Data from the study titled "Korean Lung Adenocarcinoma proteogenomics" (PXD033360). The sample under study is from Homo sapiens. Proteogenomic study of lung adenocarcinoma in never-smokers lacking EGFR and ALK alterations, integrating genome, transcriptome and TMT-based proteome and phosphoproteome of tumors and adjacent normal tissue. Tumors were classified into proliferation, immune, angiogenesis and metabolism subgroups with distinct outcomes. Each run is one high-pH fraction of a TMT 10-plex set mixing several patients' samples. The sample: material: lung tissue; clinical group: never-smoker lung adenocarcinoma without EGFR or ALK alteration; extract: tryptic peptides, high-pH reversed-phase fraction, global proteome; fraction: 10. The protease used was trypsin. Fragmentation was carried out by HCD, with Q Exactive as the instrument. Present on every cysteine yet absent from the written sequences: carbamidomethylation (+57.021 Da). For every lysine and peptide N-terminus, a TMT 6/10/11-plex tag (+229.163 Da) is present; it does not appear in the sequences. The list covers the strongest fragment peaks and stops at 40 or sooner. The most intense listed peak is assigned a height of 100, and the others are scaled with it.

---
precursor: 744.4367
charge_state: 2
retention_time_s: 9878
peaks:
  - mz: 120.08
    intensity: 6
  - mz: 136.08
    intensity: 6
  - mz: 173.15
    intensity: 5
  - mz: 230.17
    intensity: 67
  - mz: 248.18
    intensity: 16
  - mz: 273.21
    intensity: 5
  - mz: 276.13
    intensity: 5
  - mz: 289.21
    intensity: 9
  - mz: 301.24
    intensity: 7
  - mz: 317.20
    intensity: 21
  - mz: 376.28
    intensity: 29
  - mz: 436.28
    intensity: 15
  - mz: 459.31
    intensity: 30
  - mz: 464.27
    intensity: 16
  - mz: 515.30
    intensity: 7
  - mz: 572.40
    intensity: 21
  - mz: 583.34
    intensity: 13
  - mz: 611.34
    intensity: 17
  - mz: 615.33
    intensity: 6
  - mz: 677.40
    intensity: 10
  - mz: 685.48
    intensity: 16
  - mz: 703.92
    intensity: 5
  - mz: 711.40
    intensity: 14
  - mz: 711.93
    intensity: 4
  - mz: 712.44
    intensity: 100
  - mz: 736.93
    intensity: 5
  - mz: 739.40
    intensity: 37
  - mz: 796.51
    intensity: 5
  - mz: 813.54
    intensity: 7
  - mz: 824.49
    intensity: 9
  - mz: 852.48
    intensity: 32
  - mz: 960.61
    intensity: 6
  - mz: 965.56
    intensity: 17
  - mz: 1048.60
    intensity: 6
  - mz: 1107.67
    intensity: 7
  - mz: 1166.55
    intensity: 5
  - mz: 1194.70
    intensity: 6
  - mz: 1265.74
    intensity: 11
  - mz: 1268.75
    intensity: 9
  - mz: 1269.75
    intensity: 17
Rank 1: SFFQLLM[Oxidation]K
How sure: firm
Precursor mass error: -2.4 ppm; Share of listed intensity explained: 79%; Backbone bonds with an ion: 7 of 7; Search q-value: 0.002; Neutral mass: 1486.859 Da; Order not fixed by the main ion series: none
Peak annotations: 120.08 -> F immonium, 230.17 -> tag ion, 289.21 -> a(1), 317.20 -> b(1), 376.28 -> y(1), 436.28 -> a(2), 459.31 -> y(2)-CH4SO, 464.27 -> b(2), 572.40 -> y(3)-CH4SO, 583.34 -> a(3), 611.34 -> b(3), 685.48 -> y(4)-CH4SO, 711.40 -> a(4), 712.44 -> prec-CH4SO^2, 739.40 -> b(4), 813.54 -> y(5)-CH4SO, 824.49 -> a(5), 852.48 -> b(5), 960.61 -> y(6)-CH4SO, 965.56 -> b(6), 1048.60 -> b(7)-CH4SO, 1107.67 -> y(7)-CH4SO